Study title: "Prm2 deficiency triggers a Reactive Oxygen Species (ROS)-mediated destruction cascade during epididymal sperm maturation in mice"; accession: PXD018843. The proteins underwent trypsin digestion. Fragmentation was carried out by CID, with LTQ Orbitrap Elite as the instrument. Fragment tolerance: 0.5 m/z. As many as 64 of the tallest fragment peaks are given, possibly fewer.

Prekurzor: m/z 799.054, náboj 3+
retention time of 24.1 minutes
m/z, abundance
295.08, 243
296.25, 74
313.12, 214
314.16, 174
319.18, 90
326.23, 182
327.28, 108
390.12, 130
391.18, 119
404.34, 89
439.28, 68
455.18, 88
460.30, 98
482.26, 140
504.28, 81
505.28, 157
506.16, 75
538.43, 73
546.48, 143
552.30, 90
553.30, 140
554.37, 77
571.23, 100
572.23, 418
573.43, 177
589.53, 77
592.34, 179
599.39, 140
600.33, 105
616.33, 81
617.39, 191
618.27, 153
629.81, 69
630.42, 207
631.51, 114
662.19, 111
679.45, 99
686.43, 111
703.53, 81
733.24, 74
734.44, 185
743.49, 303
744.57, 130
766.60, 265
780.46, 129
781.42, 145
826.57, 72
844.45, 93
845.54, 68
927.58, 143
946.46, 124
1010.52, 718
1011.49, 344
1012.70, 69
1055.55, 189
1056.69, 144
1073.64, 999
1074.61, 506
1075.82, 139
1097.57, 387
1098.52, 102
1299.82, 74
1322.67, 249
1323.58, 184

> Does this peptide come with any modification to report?
Yes (oxidation on M15).

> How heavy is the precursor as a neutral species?
The calculation (m/z − 1.00728) × 3 returns 2394.140 Da.

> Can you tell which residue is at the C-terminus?
R, that is, arginine.

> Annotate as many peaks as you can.
y3 404.34
y4 505.28
y5 592.34
y6 679.45
y9 1010.52
y10 1097.57
y12 1322.67
y12++ 662.19
b4 460.30
b6 630.42
b7 743.49
b8 844.45
b10 1073.64
b8-H2O 826.57
b9-H2O 927.58
b10-H2O 1055.55
b6 13C 631.51
b7 13C 744.57
y9 13C 1011.49
b10-H2O 13C 1056.69
b10 13C 1074.61
y10 13C 1098.52
y12 13C 1323.58

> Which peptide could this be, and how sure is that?
HGHQGLLTTQPQSPM[Oxidation]SSSTTQR
Confidence: firm
Alternative assignments: -

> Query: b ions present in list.
b4, b6, b7, b8 and b10.